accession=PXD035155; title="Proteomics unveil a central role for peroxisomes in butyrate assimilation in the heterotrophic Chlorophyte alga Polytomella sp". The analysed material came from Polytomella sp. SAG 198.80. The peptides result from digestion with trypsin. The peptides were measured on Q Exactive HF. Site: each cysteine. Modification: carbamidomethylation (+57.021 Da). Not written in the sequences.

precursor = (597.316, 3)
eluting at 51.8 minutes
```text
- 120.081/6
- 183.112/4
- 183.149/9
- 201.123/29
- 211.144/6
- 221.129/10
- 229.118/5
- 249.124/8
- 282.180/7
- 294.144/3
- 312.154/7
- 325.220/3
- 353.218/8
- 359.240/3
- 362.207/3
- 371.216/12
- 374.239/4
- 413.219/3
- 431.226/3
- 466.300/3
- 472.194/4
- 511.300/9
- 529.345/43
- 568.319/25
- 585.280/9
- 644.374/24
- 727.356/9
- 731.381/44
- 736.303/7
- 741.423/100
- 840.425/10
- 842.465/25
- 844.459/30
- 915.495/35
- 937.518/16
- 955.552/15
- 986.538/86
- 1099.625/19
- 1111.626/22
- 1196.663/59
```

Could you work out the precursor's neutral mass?
1788.926 Da, which is the difference m/z − 1.00728 multiplied by 3.

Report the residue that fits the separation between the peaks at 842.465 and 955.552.
Observed difference: 113.087. Matching residue: leucine or isoleucine (L/I). Residue mass: 113.084.

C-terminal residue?
R, arginine.

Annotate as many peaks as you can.
y3	359.240
y5	529.345
y6	644.374
y7	741.423
y7²⁺	371.216
y8	842.465
y9	955.552
y11	1111.626
b2	229.118
b7	736.303
y7-H2O²⁺	362.207
y8-NH3²⁺	413.219
a2	201.123
imm(F)	120.081

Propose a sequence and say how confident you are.
1) DISESFGVLTPDGIALR [0.99]

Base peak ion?
The m/z 741.423 peak is y7, meaning the last 7 residues (PDGIALR), charge 1+.

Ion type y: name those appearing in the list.
y3, y5, y6, y7, y8, y9 and y11.

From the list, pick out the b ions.
b2 and b7.